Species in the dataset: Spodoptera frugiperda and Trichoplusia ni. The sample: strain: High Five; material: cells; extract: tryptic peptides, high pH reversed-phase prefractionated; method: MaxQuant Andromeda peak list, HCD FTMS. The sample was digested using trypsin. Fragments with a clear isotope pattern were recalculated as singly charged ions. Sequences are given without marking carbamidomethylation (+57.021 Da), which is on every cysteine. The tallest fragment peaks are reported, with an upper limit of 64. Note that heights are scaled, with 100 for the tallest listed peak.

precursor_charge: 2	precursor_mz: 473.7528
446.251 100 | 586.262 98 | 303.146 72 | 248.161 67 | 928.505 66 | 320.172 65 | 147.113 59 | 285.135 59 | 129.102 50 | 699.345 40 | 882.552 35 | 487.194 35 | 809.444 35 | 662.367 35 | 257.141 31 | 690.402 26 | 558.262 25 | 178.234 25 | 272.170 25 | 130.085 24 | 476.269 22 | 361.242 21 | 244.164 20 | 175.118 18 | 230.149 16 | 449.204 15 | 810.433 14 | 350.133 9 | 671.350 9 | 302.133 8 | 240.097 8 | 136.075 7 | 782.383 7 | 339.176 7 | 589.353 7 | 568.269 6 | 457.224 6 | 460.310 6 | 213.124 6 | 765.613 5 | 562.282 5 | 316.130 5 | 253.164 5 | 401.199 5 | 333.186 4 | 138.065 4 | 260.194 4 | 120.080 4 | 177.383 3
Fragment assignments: {"y1 +K": 147.11, "y2 +T": 248.16, "y3 +I": 361.24, "y4 +V": 460.31, "y6 +SD": 662.37, "y7 +F": 809.44, "b2 +HF": 285.14, "b4 +SD": 487.19, "b5 +V": 586.26, "b6 +I": 699.35, "y1-H2O": 129.10, "y1-NH3": 130.09, "y2-H2O": 230.15, "b7-H2O": 782.38, "a2": 257.14, "a6": 671.35, "internal SDV": 302.13, "internal FSD": 350.13, "internal FSDV": 449.20, "Imm-F": 120.08}
Peptide call: HFSDVITK
Conf.: 99%
Monoisotopic mass: 945.4920 Da | Precursor mass error: -1.0 ppm | Backbone bonds with an ion: 6 of 7 | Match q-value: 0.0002 | Observed mass: 945.491 Da | Order not fixed by the main ion series: S3-D4